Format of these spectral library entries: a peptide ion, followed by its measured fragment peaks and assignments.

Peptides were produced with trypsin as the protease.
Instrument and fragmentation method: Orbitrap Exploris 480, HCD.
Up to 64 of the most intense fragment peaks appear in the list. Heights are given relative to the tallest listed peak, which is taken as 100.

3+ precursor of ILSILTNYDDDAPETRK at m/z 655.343
129.103  4 (y1-H2O)
136.076  7 (immonium Y)
167.021  16
173.130  32 (internal LS-CO)
175.108  4
187.145  4 (internal LT-CO)
199.182  100 (a2)
201.125  29 (internal LS)
203.104  3
215.140  7 (internal LT)
216.100  9 (internal TN)
227.177  45 (b2)
250.121  4 (internal NY-CO)
278.115  3 (internal NY)
296.199  26 (b3-H2O)
311.171  4 (internal LTN-H2O)
314.209  31 (b3)
315.683  8 (y5++)
329.184  5 (internal LTN)
351.204  4 (y6++)
397.245  5
399.300  4 (a4)
404.264  11 (y3)
409.283  6 (b4-H2O)
415.257  6 (internal SILT)
427.293  6 (b4)
502.266  3
509.154  3 (internal YDDD)
533.308  4 (y4)
605.276  7 (y10++)
630.361  49 (y5)
662.299  17 (y11++)
701.398  37 (y6)
703.817  3 (y12-H2O++)
704.310  7 (y12-NH3++)
712.822  43 (y12++)
724.249  3
738.363  6
760.366  7 (y13-H2O++)
760.857  9 (y13-NH3++)
769.365  44 (y13++)
816.426  16 (y7)
816.898  3 (y14-H2O++)
825.907  13 (y14++)
837.330  3
839.419  6
860.418  6 (y15-H2O++)
860.915  10 (y15-NH3++)
869.425  45 (y15++)
917.458  4 (y16-NH3++)
925.967  9 (y16++)
926.469  12 (y16++ iso1)
931.454  20 (y8)
1046.482  33 (y9)
1108.439  11
1109.458  4
1144.521  7
1209.544  24 (y10)
1211.532  4
1306.566  5 (y11-NH3)
1323.588  22 (y11)
1407.609  4 (y12-NH3)
1424.640  21 (y12)
1537.727  6 (y13)
How sure: 99%

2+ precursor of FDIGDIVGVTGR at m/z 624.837
104.054  5
120.081  50 (immonium F)
120.091  5
129.103  10
131.821  4
134.536  4
143.118  6
158.545  4
171.151  6
175.121  4 (y1)
187.145  78
199.146  11
201.125  7 (internal VT)
203.122  5
215.141  30
215.164  4
217.098  9
231.118  8
235.108  17 (a2)
263.104  41 (b2)
286.141  19 (internal DIG)
310.178  6
314.210  6
330.187  9
333.190  13 (y3)
371.233  5
376.188  6 (b3)
385.209  4 (internal GDIV)
401.170  6 (internal DIGD)
432.259  6 (y4)
489.281  62 (y5)
520.317  14
533.307  4
548.242  12 (b5)
588.349  70 (y6)
619.632  4
657.372  6
664.397  10
701.435  33 (y7)
729.916  17
779.462  5
785.469  6
793.922  5
816.468  20 (y8)
817.460  8
828.983  11
829.485  13
873.484  100 (y9)
884.537  6
921.502  4
986.574  28 (y10)
987.562  9
1099.683  7
1101.600  12 (y11)
1102.588  6
1228.717  8
How sure: 99%